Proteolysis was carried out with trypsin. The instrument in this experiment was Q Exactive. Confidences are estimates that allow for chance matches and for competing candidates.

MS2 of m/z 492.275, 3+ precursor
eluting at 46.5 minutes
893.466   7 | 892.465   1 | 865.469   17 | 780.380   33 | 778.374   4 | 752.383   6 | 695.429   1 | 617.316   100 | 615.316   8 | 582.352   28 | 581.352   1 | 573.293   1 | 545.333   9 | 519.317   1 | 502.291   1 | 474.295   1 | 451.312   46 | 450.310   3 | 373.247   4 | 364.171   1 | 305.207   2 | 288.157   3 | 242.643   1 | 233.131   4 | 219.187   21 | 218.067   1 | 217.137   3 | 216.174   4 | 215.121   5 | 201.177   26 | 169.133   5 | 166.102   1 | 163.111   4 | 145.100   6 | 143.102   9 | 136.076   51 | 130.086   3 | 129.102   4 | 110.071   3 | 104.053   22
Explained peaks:
451.31  y1 +K(+304.21)
582.35  y2 +M
695.43  y3 +L
617.32  b5
780.38  b6 +Y
893.47  b7 +L
104.05  immonium M
136.08  immonium Y
Match: ERLSMYLMK(+304.21) (confidence 60%)
Neutral mass: 1473.803 Da